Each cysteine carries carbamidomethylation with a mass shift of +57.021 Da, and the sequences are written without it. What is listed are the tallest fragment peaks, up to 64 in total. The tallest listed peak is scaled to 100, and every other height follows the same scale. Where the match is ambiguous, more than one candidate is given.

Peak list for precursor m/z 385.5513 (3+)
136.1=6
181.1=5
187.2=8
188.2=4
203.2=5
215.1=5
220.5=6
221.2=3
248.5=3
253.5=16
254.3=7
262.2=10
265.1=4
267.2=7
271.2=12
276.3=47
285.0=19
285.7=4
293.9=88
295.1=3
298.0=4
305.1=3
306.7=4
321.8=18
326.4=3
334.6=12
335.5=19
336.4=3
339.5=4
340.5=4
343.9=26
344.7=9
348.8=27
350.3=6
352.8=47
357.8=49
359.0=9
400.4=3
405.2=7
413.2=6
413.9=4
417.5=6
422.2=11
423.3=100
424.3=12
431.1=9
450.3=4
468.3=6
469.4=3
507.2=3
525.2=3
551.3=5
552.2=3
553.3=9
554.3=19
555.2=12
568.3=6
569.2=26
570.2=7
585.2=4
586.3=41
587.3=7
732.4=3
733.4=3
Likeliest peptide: GR(+6.02)FTTYEIR(+6.02)
Chance of being right: 0.99
Theoretical neutral mass: 1153.6283 Da
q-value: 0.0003
Residues the ladder does not order: G1-T5
Fragment assignments:
136.1=6 imm(Y)
181.1=5 y1+
187.2=8 ?
188.2=4 ?
203.2=5 ?
215.1=5 ?
220.5=6 ?
221.2=3 ?
248.5=3 ?
253.5=16 ?
254.3=7 ?
262.2=10 ?
265.1=4 ?
267.2=7 ?
271.2=12 ?
276.3=47 y2-H2O+ or b5-H2O++
285.0=19 ?
285.7=4 ?
293.9=88 y4++ or y2+
295.1=3 ?
298.0=4 ?
305.1=3 ?
306.7=4 ?
321.8=18 ?
326.4=3 ?
334.6=12 ?
335.5=19 ?
336.4=3 ?
339.5=4 ?
340.5=4 ?
343.9=26 ?
344.7=9 ?
348.8=27 ?
350.3=6 ?
352.8=47 ?
357.8=49 b6-H2O++
359.0=9 ?
400.4=3 ?
405.2=7 y3-H2O+
413.2=6 ?
413.9=4 ?
417.5=6 ?
422.2=11 b7-H2O++
423.3=100 y3+
424.3=12 y3+ isotope
431.1=9 b7++
450.3=4 ?
468.3=6 ?
469.4=3 ?
507.2=3 ?
525.2=3 ?
551.3=5 ?
552.2=3 ?
553.3=9 ?
554.3=19 ?
555.2=12 ?
568.3=6 ?
569.2=26 b5+
570.2=7 b5+ isotope
585.2=4 ?
586.3=41 y4+
587.3=7 y4+ isotope
732.4=3 b6+
733.4=3 ?

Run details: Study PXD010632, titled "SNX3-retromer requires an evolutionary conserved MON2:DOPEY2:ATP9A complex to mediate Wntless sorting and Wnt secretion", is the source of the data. The material is from Homo sapiens. The protease here was trypsin. Instrument = LTQ Orbitrap Velos; fragmentation = CID. Expect fragment mass errors of up to 0.5 m/z.